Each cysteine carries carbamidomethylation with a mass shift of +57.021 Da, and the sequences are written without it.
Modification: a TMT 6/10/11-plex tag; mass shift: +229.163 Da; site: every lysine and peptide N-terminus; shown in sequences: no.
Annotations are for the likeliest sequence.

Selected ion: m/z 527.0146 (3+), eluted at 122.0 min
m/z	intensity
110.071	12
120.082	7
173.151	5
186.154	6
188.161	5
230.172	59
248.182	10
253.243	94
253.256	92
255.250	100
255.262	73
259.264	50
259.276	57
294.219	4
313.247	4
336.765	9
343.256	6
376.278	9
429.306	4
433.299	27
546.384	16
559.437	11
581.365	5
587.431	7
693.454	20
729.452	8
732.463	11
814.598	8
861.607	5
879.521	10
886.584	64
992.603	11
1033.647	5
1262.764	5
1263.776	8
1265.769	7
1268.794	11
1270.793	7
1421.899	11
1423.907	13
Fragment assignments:
| m/z | ion |
|---|---|
| 886.584 | b4 |
| 230.172 | whole tag |
| 433.299 | y2 |
| 693.454 | y4 |
| 546.384 | y3 |
| 992.603 | y7 |
| 559.437 | a1 |
| 879.521 | y6 |
| 376.278 | y1 |
| 120.082 | Imm-F |
| 587.431 | b1 |
| 1033.647 | b5 |
| 294.219 | b1++ |
Top hit: KIADFLGK - near certain, 99%
Elemental formula: C66[13C]12H130N13[15N]3O17; Precursor error: +6.7 ppm; Explained intensity: 29%; Cleavages seen: 6 of 7; Neutral mass: 1578.022 Da; Residues the ladder does not order: A3-D4

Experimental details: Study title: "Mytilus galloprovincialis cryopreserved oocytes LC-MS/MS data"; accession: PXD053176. The sample derives from Mytilus galloprovincialis. Sample conditions: material: oocytes; multiplexed conditions: seawater control, DMSO 1.5 M, ethylene glycol 1.5 M, each cryoprotectant with flash freezing or monitored slow freezing; fraction: 8. The digestion used trypsin. Measured on LTQ Orbitrap Elite.